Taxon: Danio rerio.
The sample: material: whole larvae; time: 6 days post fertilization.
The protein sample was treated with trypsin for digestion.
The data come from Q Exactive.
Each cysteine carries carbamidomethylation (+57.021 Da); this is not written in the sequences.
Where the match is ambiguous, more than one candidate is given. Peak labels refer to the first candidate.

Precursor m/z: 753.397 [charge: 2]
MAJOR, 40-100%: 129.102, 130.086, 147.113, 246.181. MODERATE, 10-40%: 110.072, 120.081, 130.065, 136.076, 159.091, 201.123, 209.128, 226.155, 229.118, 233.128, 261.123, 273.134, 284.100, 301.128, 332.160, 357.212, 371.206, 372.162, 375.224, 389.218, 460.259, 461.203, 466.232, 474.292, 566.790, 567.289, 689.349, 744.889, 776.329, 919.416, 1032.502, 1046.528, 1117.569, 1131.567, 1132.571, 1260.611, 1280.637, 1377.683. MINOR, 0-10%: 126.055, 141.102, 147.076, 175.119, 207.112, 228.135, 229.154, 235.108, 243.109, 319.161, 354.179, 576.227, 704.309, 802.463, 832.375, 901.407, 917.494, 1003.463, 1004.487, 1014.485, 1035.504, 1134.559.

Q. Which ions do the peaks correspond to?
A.
129.102 y1-H2O
130.086 y1-NH3
136.076 Y immonium
147.113 y1
201.123 internal SL
207.112 internal YA-CO
209.128 b2-NH3
226.155 b2
229.118 internal VE
229.154 y2-NH3
233.128 internal PY-CO
235.108 internal YA
246.181 y2
261.123 internal PY
332.160 internal PYA
357.212 y3-H2O
371.206 b3-H2O
375.224 y3
389.218 b3
460.259 b4
461.203 internal PYAE
474.292 y4
576.227 internal PYAED
689.349 y12(2+)
744.889 precursor-NH3(2+)
802.463 y7
832.375 b7
901.407 b8-H2O
917.494 y8
919.416 b8
1014.485 b9-H2O
1032.502 b9
1046.528 y9
1117.569 y10
1131.567 b10
1260.611 b11
1280.637 y11
1377.683 y12

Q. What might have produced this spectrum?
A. KPYAEDQSLVEVK (confidence 99%)

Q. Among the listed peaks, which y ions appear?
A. y1, y2, y3, y4, y7, y8, y9, y10, y11 and y12.

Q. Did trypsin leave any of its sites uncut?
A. It has none.

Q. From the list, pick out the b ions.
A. b2, b3, b4, b7, b8, b9, b10 and b11.